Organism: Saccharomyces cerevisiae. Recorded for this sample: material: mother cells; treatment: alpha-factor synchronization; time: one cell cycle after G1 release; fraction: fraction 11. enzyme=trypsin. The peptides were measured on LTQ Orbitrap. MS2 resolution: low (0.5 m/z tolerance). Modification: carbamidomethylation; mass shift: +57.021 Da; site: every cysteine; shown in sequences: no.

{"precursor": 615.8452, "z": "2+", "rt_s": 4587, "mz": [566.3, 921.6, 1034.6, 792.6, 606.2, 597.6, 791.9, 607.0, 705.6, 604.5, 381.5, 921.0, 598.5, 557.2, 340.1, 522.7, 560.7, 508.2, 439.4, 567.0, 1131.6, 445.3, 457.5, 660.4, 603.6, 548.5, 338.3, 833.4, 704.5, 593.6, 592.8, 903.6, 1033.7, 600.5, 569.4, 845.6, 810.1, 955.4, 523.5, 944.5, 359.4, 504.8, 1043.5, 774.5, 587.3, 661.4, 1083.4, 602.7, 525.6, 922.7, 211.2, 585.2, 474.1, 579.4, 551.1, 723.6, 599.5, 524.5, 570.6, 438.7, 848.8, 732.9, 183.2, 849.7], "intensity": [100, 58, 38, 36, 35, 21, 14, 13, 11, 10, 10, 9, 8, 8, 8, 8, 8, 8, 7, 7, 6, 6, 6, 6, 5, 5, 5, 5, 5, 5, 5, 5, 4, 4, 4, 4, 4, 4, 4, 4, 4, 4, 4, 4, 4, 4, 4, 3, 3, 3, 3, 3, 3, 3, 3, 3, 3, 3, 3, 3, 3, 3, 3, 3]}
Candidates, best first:
1. VPIESTFLYR[Label:13C(6)] | secure, 99%
Formula: C52[13C]6H89N13O16
Calculated monoisotopic mass: 1229.6752 Da
Precursor error: +0.6 ppm
Matched intensity: 46%
Bond coverage: 7 of 9
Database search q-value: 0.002
Protein's organism: Saccharomyces cerevisiae
Neutral mass: 1229.676 Da
Stretches of unproven order: L8-R10
Assignments: 457.5 is y3; 566.3 is y9^2+; 604.5 is y4; 705.6 is y5; 792.6 is y6; 903.6 is y7-H2O; 921.6 is y7; 922.7 is y7 iso1; 1034.6 is y8; 1131.6 is y9